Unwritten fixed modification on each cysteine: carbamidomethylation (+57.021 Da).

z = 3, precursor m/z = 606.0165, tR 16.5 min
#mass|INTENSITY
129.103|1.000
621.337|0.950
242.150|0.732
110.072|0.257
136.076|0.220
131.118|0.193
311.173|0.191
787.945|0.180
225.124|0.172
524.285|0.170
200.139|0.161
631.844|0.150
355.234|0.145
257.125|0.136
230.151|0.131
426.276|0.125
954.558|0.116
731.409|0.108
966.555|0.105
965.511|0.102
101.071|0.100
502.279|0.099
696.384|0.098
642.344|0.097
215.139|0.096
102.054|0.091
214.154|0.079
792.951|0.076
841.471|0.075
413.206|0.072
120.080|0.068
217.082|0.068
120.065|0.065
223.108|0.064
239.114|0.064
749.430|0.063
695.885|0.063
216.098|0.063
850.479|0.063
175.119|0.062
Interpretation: IQIAKPTVDTKPPVAHT (prob. 99%)
Mods: none
Molecular formula: C82H138N22O24
Theoretical neutral mass: 1815.0254 Da
Precursor error: +1.2 ppm
Intensity explained: 70%
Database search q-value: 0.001
Protein match: Sperm axonemal maintenance protein CFAP97D1 (CFAP97D1, B2RV13)
Specificity: one end was not made by the enzyme
Fragment annotation:
Imm-Q 101.071
y1-H2O 102.054
Imm-H 110.072
y1 120.065
internal AK 200.139
a2 214.154
internal DT 217.082
b2-NH3 225.124
internal TK 230.151
y2-H2O 239.114
b2 242.150
y2 257.125
y6 2+ 311.173
b3 355.234
internal PTVD 413.206
b4 426.276
internal PPVAH 502.279
y5 524.285
y6 621.337
y12 2+ 631.844
internal PTVDTK 642.344
y13 2+ 695.885
y13 2+ isotope 696.384
y14 2+ 731.409
y7 749.430
y15 2+ 787.945
y8 850.479
y9 965.511
b9 966.555

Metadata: The analysed material came from Homo sapiens. Experimental condition: material: sperm; extract: acid-extracted protamines, gel bands of protamine 1 and 2. The protease here was trypsin. Recorded on Orbitrap Fusion Lumos.